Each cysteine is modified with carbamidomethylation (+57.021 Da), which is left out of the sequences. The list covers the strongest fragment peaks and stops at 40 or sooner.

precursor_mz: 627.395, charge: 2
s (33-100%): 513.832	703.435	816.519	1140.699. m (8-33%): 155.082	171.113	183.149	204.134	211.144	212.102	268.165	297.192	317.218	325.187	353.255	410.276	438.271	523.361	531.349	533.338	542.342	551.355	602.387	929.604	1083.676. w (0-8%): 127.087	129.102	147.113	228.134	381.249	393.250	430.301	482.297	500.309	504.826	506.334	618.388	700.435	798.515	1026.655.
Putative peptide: IGGPLLTATLLGK (prob. 0.99)
Mods: none
Share of listed intensity explained: 93%
Bonds covered: 12 of 12
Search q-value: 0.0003
Cleavage: one end was not made by the enzyme
Order not shown by the fragments: none
Explained peaks: 147.113 [y1], 204.134 [y2], 317.218 [y3], 430.301 [y4], 531.349 [y5], 602.387 [y6], 703.435 [y7], 816.519 [y8], 929.604 [y9], 1026.655 [y10], 513.832 [y10(2+)], 1083.676 [y11], 542.342 [y11(2+)], 1140.699 [y12], 171.113 [b2], 228.134 [b3], 325.187 [b4], 438.271 [b5], 551.355 [b6], 129.102 [y1-H2O], 798.515 [y8-H2O], 504.826 [y10-H2O(2+)], 297.192 [a4], 410.276 [a5], 523.361 [a6], 618.388 [prec-H2O(2+)], 127.087 [internal GP-CO], 155.082 [internal GP], 183.149 [internal PL-CO], 211.144 [internal PL], 212.102 [internal GGP], 268.165 [internal GPL], 381.249 [internal GPLL]

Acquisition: Conditions of this sample: run type: standard; material: synthetic tryptic peptide pool. The measurements used Orbitrap Fusion ETD as the mass spectrometer and HCD for fragmentation. Sample: chemically synthesised peptides.